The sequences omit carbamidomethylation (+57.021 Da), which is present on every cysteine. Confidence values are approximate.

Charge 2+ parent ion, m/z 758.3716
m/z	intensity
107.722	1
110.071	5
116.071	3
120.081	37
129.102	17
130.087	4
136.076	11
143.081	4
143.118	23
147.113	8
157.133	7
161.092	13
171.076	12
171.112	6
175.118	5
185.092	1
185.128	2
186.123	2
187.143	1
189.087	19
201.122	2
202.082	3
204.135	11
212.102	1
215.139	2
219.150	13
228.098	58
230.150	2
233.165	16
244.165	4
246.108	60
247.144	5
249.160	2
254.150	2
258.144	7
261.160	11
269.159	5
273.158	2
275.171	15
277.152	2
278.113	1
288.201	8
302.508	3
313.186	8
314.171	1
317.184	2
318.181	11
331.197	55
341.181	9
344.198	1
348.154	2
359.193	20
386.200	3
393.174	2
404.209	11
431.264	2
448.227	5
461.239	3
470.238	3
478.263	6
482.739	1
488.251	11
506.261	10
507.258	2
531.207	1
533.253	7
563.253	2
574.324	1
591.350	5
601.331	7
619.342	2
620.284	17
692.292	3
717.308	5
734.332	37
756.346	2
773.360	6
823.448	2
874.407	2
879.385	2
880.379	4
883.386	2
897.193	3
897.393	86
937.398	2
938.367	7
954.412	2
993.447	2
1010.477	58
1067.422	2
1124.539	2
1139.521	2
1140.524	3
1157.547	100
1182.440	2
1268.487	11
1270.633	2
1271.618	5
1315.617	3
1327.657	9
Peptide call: TSGIFLYNSEEAGK (confidence 0.99)
PTMs: none | Chemical formula: C67H102N16O24 | Calculated mass: 1514.7253 Da | Backbone bonds with an ion: 12 of 13 | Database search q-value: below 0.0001 | Protein: CUB domain-containing protein (100123346, A0A7M7G9Y2) | Location: 116-129 | Neutral mass: 1514.729 Da
Peak annotations: Imm-F 120.081; y1-H2O 129.102; y1-NH3 130.087; Imm-Y 136.076; internal-GI-CO 143.118; y1 147.113; a2 161.092; b2-H2O 171.076; internal-GI 171.112; y2-H2O 186.123; b2 189.087; internal-NS 202.082; y2 204.135; b3-H2O 228.098; internal-IF-CO 233.165; b3 246.108; internal-LY-CO 249.160; y3-NH3 258.144; internal-IF 261.160; y3 275.171; internal-LY 277.152; internal-YN 278.113; internal-GIF 318.181; a4 331.197; b4-H2O 341.181; b4 359.193; y4-H2O 386.200; y4 404.209; internal-GIFL 431.264; a5 478.263; b5-H2O 488.251; b5 506.261; y5 533.253; a6 591.350; b6-H2O 601.331; b6 619.342; y6 620.284; y7-NH3 717.308; y7 734.332; y8-H2O 879.385; y8 897.393; y9-NH3 993.447; y9 1010.477; y10-NH3 1140.524; y10 1157.547; y11 1270.633; y12 1327.657

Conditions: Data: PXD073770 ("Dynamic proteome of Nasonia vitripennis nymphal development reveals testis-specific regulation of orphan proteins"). The sample derives from Nasonia vitripennis. The peptides come from proteins digested with trypsin. Measurements were performed with Q Exactive HF as the instrument.